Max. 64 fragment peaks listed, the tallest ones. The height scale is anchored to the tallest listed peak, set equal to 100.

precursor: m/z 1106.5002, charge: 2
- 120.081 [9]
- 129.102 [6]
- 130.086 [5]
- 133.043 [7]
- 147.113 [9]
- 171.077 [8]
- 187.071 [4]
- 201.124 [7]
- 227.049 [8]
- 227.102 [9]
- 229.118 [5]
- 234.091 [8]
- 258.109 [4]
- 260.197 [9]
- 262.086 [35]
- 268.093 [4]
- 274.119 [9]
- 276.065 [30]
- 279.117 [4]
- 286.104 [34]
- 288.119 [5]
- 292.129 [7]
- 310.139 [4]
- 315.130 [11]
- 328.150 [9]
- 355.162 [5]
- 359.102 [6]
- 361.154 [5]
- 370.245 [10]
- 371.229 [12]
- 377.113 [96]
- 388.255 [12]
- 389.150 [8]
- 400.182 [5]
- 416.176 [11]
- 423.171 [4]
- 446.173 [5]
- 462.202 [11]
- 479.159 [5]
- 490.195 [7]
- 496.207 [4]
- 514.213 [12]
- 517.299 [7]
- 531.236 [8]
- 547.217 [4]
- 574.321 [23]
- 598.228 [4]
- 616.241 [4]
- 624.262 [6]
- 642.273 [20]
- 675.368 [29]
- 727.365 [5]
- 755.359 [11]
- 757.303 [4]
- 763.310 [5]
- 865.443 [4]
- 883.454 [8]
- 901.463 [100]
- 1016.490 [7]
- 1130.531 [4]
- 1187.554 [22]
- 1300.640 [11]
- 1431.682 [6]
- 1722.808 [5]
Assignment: TC[Carbamidomethyl]DIGSFMLGNDPETGEQIK (99%)
Mods: carbamidomethylation on C2
Elemental formula: C92H146N24O35S2
Calculated monoisotopic mass: 2210.9824 Da
Precursor mass error: +1.6 ppm
Backbone bonds with an ion: 16 of 19
Protein: Tryptophanase (tnaA, Q73R41)
Position in protein: 380-399
Organism: Treponema denticola
Precursor neutral mass: 2210.986 Da
Fragment assignments: immonium F = 120.08, y1-18 = 129.10, y1-17 = 130.09, immonium C(cam) = 133.04, y1 = 147.11, int(GE) = 187.07, int(DI-28) = 201.12, int(PE) = 227.10, int(DI) = 229.12, a2 = 234.09, int(EQ) = 258.11, y2 = 260.20, b2 = 262.09, int(GSF-18) = 274.12, int(C[Carbamidomethyl]D) = 276.07, int(FM) = 279.12, int(ETG) = 288.12, int(GSF) = 292.13, int(PET-18) = 310.14, int(GEQ) = 315.13, int(PET) = 328.15, b3-18 = 359.10, y3-18 = 370.25, y3-17 = 371.23, b3 = 377.11, y3 = 388.26, int(C[Carbamidomethyl]DI) = 389.15, int(LGND) = 400.18, int(TGEQ) = 416.18, int(GSFM) = 423.17, int(C[Carbamidomethyl]DIG) = 446.17, a4 = 462.20, b4 = 490.20, int(PETGE) = 514.21, y4 = 517.30, b5 = 547.22, y5 = 574.32, b6-18 = 616.24, int(PETGEQ) = 642.27, y6 = 675.37, b7-18 = 763.31, y8-18 = 883.45, y8 = 901.46, y9 = 1016.49, y10 = 1130.53, y11 = 1187.55, y12 = 1300.64, y13 = 1431.68, y16 = 1722.81

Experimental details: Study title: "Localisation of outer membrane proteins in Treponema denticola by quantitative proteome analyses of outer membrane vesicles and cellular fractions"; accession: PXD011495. The sample is from Treponema denticola ATCC 35405. Conditions of this sample: strain: ATCC 35405. Protein digestion was performed with trypsin. These are HCD spectra acquired on Q Exactive.